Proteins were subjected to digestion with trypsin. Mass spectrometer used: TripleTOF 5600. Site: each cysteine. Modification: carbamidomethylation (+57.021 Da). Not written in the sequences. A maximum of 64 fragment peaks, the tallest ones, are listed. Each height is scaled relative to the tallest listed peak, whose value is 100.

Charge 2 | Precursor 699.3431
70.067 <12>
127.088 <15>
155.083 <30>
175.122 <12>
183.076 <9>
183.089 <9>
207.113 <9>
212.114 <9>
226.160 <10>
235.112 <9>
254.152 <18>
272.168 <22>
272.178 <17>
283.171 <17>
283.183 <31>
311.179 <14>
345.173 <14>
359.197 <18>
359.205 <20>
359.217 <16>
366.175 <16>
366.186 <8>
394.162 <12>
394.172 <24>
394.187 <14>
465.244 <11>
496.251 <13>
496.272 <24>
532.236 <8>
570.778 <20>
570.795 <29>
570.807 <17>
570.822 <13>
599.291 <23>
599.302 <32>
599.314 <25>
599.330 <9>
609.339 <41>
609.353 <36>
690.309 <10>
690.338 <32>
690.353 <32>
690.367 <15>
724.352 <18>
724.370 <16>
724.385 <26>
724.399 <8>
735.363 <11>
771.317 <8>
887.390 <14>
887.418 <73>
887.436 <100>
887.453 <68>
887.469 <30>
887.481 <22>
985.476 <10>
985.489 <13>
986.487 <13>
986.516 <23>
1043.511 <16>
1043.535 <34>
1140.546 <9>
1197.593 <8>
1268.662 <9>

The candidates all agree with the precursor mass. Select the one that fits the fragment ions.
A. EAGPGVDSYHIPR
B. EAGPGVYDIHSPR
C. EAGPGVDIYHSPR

It's B: EAGPGVYDIHSPR. Count the b and y ions that match: 9 for A, 13 for B and 11 for C.

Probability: 0.99
Ion assignments: imm P 70.067, y1 175.122, b2-H2O 183.076, internal PGV 254.152, y2 272.168, y3 359.205, b5-H2O 394.172, y4 496.272, y10++ 570.795, y11++ 599.302, y5 609.353, parent-H2O++ 690.338, y6 724.370, b8-H2O 771.317, y7 887.436, y8 986.516, y9 1043.535, y11 1197.593, y12 1268.662